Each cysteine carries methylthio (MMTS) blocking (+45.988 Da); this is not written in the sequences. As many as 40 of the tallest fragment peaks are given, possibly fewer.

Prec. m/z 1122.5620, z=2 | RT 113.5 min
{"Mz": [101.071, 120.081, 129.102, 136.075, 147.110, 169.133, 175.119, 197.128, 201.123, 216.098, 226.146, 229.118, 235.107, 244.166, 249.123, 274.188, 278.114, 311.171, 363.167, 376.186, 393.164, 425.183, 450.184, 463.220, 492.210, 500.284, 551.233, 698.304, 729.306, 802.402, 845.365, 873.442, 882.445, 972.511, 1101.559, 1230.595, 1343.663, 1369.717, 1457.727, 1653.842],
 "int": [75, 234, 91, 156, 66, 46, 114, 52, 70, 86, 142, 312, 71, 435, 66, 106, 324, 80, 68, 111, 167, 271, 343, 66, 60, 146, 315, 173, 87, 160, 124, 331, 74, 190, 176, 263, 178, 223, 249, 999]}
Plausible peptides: {"VEFSQPVNLEEVASTNPEVR": "high"}
Modifications: none; Backbone bonds with an ion: 14 of 19; Measured neutral mass: 2243.109 Da; Order not shown by the fragments: V1-E2, P6-V7, S14-N16, P17-E18
Annotated peaks: 1653.842 y(15), 873.442 y(8), 229.118 b(2), 1230.595 y(11), 1457.727 y(13), 120.081 imm. F, 972.511 y(9), 1343.663 y(12), 1101.559 y(10), 802.402 y(7), 500.284 y(4), 175.119 y(1), 376.186 b(3), 274.188 y(2), 216.098 SQ internal, 311.171 PVN internal, 101.071 imm. Q, 882.445 y(16)-H2O^2, 235.107 FS internal, 201.123 a(2), 363.167 FSQ internal, 463.220 b(4), 492.210 EFSQ internal, 197.128 PV internal, 169.133 PV-CO internal

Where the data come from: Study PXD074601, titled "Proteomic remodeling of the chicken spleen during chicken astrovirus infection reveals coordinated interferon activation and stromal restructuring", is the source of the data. The material is from Gallus gallus. Sample conditions: strain: specific-pathogen-free White Leghorn; material: spleen; time: 4 days post-infection. enzyme=trypsin. Measurements were performed with Q Exactive as the instrument.